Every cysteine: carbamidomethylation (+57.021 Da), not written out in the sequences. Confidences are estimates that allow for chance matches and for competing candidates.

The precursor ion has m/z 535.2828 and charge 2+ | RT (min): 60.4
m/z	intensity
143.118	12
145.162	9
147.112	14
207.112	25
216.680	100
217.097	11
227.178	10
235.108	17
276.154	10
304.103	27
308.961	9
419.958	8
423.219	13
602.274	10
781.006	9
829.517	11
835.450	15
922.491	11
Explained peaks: 147.11 = y1; 276.15 = y2; 423.22 = y3; 835.45 = y7; 922.49 = y8; 235.11 = b2; 217.10 = b2-H2O; 207.11 = a2
Candidate: FSAEVIFEK
P(correct): 0.99
Next best: n/a
Chemical formula: C51H76N10O15
Precursor mass error: +1.8 ppm
Matched intensity: 36%
Protein match: Exopolyphosphatase PRUNE1 (PRUNE1, Q5E9Y6)
Residues: 428-436
Observed mass: 1068.551 Da
Order not fixed by the main ion series: A3-I6

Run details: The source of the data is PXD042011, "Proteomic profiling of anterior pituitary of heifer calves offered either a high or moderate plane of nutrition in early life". Sample source (organism): Bos taurus. Recorded for this sample: material: anterior pituitary; time: 21 weeks of age. Proteins were subjected to digestion with trypsin. Instrument: Q Exactive HF; fragmentation: HCD.